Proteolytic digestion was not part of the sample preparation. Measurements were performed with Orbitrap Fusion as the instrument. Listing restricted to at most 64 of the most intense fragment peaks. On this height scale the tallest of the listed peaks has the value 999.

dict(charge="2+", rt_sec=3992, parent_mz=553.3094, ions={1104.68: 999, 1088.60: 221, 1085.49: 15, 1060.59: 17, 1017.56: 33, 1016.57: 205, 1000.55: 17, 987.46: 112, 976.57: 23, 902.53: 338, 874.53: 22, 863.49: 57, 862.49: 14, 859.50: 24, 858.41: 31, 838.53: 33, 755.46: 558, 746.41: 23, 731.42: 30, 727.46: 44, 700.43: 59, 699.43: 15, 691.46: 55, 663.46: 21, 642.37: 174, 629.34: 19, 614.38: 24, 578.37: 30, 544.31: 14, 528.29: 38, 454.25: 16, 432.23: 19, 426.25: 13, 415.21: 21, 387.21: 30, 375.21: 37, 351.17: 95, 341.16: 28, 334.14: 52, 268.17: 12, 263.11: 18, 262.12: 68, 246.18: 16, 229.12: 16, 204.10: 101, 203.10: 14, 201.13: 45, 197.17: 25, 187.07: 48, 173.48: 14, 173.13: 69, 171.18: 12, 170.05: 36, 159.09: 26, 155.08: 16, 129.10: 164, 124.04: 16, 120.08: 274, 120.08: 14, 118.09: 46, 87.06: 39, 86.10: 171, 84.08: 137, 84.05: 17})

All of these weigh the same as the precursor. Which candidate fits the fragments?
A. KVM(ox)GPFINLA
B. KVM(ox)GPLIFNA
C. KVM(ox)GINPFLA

It's B: KVM(ox)GPLIFNA. Number of matched b and y ions: 4 for A, 9 for B and 4 for C.

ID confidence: 99%
Assigned peaks:
- 204.10: y2
- 351.17: y3
- 731.42: y7
- 375.21: b3
- 432.23: b4
- 642.37: b6
- 755.46: b7
- 902.53: b8
- 1016.57: b9
- 187.07: y2-NH3
- 334.14: y3-NH3
- 415.21: b4-NH3
- 578.37: b6-CH4SO
- 691.46: b7-CH4SO
- 838.53: b8-CH4SO
- 614.38: a6
- 727.46: a7
- 874.53: a8
- 544.31: parent-H2O^2+
- 155.08: internal GP
- 262.12: internal FN
- 268.17: internal GPL
- 84.08: imm. K-NH3
- 86.10: imm. L/I
- 87.06: imm. N
- 120.08: imm. F